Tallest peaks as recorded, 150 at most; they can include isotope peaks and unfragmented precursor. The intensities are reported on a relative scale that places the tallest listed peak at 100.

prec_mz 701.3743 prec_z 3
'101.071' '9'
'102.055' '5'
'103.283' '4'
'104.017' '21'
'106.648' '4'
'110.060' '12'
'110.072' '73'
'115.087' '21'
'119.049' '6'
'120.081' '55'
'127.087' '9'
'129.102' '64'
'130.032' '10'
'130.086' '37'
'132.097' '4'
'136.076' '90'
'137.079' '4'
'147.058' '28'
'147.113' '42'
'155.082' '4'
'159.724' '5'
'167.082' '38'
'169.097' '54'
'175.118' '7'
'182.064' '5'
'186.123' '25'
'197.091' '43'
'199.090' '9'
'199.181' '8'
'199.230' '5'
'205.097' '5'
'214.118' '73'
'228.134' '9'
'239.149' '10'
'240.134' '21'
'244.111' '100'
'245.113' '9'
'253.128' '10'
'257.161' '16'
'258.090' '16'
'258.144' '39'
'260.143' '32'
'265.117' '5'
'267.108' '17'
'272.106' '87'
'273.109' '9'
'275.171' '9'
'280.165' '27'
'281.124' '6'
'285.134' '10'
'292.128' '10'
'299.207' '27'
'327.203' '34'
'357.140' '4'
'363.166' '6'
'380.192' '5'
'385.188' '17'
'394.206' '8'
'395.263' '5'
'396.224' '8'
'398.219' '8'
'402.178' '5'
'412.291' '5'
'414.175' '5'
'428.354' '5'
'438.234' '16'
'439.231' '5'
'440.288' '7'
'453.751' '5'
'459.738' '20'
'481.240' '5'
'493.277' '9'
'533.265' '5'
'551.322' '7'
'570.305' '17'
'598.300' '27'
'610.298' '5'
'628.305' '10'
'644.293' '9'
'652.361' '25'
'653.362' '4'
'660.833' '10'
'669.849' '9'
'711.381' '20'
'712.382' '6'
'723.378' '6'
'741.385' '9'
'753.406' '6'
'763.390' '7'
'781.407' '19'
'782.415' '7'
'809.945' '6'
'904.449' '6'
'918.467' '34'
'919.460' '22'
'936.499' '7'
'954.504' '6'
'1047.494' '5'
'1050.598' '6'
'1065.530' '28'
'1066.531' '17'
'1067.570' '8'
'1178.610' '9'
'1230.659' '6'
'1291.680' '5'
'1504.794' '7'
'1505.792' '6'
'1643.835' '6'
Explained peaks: 147.11 = y1 | 275.17 = y2 | 438.23 = y3 | 551.32 = y4 | 652.36 = y5 | 781.41 = y6 | 918.47 = y7 | 459.74 = y7++ | 1065.53 = y8 | 533.27 = y8++ | 1178.61 = y9 | 1291.68 = y10 | 1504.79 = y13 | 129.10 = y1-H2O | 130.09 = y1-NH3 | 257.16 = y2-H2O | 258.14 = y2-NH3 | 763.39 = y6-H2O | 380.19 = b3-H2O | 214.12 = internal GGV | 228.13 = internal IGG | 327.20 = internal IGGV | 398.22 = internal LFH | 414.18 = internal FHE | 481.24 = internal HETL | 101.07 = imm. Q | 102.06 = imm. E | 110.07 = imm. H | 120.08 = imm. F | 136.08 = imm. Y | 137.08 = imm. Y M+1 | 653.36 = y5 M+1 | 782.42 = y6 M+1 | 1066.53 = y8 M+1 | 1505.79 = y13 M+1
Matches:
#1 [Acetyl]-INQSIGGVILFHETLYQK (confidence 90%)
Mods: acetylation on the N-terminus
Elemental formula: C97H152N24O28
Explained intensity: 44%
Order not shown by the fragments: I1-I5, G6-V8

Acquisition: This one is from Homo sapiens. Conditions of this sample: strain: primary human umbilical vein endothelial cells (HUVEC); material: cells; extract: nuclear protein fraction; treatment: untreated control; method: Q Exactive, data-dependent label-free. Fragmentation was done with HCD.